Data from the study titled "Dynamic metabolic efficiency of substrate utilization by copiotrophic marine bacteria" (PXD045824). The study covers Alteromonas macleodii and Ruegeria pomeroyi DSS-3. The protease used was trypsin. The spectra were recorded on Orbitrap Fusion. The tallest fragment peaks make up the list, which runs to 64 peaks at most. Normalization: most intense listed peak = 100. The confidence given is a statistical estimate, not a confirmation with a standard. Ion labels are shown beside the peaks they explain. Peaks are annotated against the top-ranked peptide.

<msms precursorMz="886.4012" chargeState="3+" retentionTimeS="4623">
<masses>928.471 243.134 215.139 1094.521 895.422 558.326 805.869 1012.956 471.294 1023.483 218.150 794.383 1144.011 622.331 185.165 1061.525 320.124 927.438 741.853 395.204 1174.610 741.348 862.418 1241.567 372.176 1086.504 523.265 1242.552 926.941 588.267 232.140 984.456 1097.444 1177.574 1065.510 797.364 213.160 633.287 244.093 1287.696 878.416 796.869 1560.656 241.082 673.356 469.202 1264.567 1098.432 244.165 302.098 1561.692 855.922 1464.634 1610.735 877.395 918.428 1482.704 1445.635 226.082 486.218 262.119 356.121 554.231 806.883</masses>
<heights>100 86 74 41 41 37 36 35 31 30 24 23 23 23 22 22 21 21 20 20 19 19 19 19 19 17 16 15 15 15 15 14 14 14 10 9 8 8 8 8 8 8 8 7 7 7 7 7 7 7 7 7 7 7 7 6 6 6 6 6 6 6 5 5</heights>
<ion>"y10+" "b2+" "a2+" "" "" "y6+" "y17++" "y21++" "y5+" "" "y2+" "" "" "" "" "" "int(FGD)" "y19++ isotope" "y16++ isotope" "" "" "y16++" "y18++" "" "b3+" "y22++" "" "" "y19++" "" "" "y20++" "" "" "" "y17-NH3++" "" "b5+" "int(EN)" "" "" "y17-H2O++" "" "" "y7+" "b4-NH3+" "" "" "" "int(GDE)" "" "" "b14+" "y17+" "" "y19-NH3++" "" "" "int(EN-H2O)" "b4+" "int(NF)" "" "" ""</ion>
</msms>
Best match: LEENFGDEIEGSSGQHPGTDSPGVAK (very strong, 99%)
Modifications: none
Calculated monoisotopic mass: 2656.1889 Da
Mass error: -2.7 ppm
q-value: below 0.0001
Organism: Ruegeria pomeroyi
Order not shown by the fragments: L1-E2, G11-G14, Q15-H16, P17-T19, P22-V24, A25-K26